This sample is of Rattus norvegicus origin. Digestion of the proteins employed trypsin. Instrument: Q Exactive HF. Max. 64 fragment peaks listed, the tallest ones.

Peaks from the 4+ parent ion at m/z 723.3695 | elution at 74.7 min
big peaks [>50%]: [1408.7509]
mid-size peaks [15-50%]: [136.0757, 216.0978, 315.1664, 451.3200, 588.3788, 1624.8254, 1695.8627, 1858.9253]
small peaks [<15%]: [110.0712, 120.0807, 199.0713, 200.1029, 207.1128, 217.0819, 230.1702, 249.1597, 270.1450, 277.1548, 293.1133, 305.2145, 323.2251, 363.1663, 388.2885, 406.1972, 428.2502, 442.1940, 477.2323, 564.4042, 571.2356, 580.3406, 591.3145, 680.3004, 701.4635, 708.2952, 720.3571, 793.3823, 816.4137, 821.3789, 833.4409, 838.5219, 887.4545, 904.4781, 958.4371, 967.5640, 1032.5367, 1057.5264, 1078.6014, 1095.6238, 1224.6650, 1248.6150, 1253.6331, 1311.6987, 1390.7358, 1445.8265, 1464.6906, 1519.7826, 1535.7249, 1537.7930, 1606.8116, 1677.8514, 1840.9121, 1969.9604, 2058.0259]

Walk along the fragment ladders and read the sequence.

Precursor: m/z 723.3695; charge: 4+; neutral mass: 2889.449 Da.

y ions read from the C-terminal end; the starting point is water plus a proton (19.018):
y1 451.3200: +432.3022 = K(+304.21)
y2 588.3788: +137.0588 = H
y3 701.4635: +113.0847 = L/I
y4 838.5219: +137.0584 = H
y5 967.5640: +129.0421 = E
y6 1095.6238: +128.0598 = Q
y7 1224.6650: +129.0412 = E
y8 1311.6987: +87.0337 = S
y9 1408.7509: +97.0522 = P
y10 1537.7930: +129.0421 = E
y11 1624.8254: +87.0324 = S
y12 1695.8627: +71.0373 = A
y13 1858.9253: +163.0626 = Y
y15 2058.0259: +199.1006 = possibly A + Q (order not shown)
Subtracting the last y ion from MH+: 832.43 = a gap that this step does not resolve

b series from the N-terminal end, starting value H+ (1.007):
b2 216.0978: +215.0905 = possibly N + T, or Q + S (order not shown)
b3 315.1664: +99.0686 = V
b4 428.2502: +113.0838 = L/I
b5 591.3145: +163.0643 = Y
b6 720.3571: +129.0426 = E
b7 833.4409: +113.0838 = L/I
b8 904.4781: +71.0372 = A
b9 1032.5367: +128.0586 = Q

That gives <gap 215.0905>VLYELAQYASEPSEQEHLHK[TMTpro]; these steps do not settle the rest. Read L as L or I.

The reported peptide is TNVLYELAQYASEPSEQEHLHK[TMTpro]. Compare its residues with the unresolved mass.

- TN: calculated 215.091, observed 215.0905
The whole peptide comes to 2889.447 Da, against 2889.449 measured.

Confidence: secure
Matched peaks: immonium H 110.0712; immonium Y 136.0757; b2-NH3 199.0713; internal AQ 200.1029; b2 216.0978; internal SE 217.0819; internal LY-CO 249.1597; internal LY 277.1548; internal YE 293.1133; tag ion 305.2145; b3 315.1664; internal AQY 363.1663; internal LYE 406.1972; b4 428.2502; internal PSEQ 442.1940; y1 451.3200; internal YELA 477.2323; internal PSEQE 571.2356; y2 588.3788; b5 591.3145; y3 701.4635; internal PSEQEH 708.2952; b6 720.3571; b7-NH3 816.4137; b7 833.4409; y4 838.5219; b8-NH3 887.4545; b8 904.4781; y5 967.5640; b9 1032.5367; y6-NH3 1078.6014; y6 1095.6238; y7 1224.6650; b11-H2O 1248.6150; y8 1311.6987; y9-H2O 1390.7358; y9 1408.7509; b13-H2O 1464.6906; y10-H2O 1519.7826; y10 1537.7930; y11-H2O 1606.8116; y11 1624.8254; y12-H2O 1677.8514; y12 1695.8627; y13-H2O 1840.9121; y13 1858.9253; y14-NH3 1969.9604; y15 2058.0259